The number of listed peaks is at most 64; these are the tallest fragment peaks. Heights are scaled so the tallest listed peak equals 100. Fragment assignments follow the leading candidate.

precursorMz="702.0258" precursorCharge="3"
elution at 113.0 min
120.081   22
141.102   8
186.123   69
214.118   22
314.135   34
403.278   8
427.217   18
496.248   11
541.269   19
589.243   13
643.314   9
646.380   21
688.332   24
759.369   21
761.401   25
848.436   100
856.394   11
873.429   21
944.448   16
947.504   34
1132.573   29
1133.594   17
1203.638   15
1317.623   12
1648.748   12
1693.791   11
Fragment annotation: 646.380 y6+, 761.401 y7+ +D, 848.436 y8+ +S, 947.504 y9+ +V, 1132.573 y11+ +NA, 1203.638 y12+ +A, 214.118 b2+ +NV, 186.123 a2+, 314.135 internal PTD, 427.217 internal PTDI, 688.332 internal PTDINF, 120.081 imm(F)
Peptide call: NVPTDINFANAVSDALDSLK
Probability correct: 90%
Molecular formula: C91H146N24O33
Matched intensity: 69%
Bond coverage: 7 of 19
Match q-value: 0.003
Protein: Glycerophosphocholine cholinephosphodiesterase ENPP6 (Enpp6, B0BND0)
Order not shown by the fragments: N1-V2, P3-F8, N10-A11, A15-K20

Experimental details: Sample: Rattus norvegicus. The study asks whether Arc/Arg3.1 forms oligomers in mammalian brain, using in situ crosslinking, Arc immunoprecipitation and SDS-PAGE. Gel bands matching Arc monomer, dimer or oligomer sizes were excised and analysed by LC-MS/MS to confirm Arc in them. Dentate gyrus tissue after LTP induction in rats was compared with contralateral control tissue by immunoblotting. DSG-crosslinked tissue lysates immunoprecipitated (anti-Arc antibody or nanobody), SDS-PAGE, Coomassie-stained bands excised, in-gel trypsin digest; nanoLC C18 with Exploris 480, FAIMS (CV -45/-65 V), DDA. Digestion: trypsin. Tandem mass spectra were obtained on Orbitrap Exploris 480 by means of HCD fragmentation.